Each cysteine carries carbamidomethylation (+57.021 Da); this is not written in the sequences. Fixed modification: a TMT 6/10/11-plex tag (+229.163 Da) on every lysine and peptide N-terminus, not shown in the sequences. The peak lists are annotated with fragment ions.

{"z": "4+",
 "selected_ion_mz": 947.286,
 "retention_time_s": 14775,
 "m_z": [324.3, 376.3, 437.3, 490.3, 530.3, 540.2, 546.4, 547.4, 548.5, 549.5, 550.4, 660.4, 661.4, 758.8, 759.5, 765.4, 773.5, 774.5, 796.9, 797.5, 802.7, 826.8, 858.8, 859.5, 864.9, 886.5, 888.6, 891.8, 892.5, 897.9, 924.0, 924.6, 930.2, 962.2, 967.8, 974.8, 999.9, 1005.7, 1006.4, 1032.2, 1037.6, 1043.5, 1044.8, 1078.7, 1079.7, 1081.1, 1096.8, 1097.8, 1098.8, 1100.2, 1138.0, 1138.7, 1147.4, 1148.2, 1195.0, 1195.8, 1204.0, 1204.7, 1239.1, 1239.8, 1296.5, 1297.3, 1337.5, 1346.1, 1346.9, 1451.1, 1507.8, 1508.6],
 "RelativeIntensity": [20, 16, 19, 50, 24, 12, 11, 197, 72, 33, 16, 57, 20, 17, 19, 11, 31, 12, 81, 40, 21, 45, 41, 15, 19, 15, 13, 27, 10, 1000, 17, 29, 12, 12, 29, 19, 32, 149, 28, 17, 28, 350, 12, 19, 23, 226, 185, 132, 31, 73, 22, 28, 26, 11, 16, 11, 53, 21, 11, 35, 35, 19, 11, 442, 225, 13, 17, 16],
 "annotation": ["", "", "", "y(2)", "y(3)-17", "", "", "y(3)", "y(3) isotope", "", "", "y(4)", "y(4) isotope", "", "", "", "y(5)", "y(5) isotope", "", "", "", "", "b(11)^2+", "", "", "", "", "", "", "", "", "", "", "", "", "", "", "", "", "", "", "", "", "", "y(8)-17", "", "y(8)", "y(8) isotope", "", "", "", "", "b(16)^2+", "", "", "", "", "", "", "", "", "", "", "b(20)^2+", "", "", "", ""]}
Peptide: LLESKEELDSLMTDETIANVPILILGNK (firm, 99%)
Molecular formula: C160[13C]12H292N35[15N]3O53S; Theoretical neutral mass: 3785.1356 Da; Bond coverage: 7 of 27; Protein's organism: Rattus norvegicus; Neutral mass: 3785.115 Da; Order not fixed by the main ion series: L1-L11, M12-T16, I17-V20, P21-L23, N27-K28

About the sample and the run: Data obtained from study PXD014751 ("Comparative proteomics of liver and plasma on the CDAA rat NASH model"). Species: Rattus norvegicus. Conditions of this sample: strain: Han Wistar (RjHan:WI); time: 12 weeks on diet; diet: CDAA and CSAA animals mixed in one TMT plex. Cleaved with trypsin. How were the spectra acquired? On Orbitrap Fusion Lumos, using CID. Fragment m/z values are accurate only to about 0.5.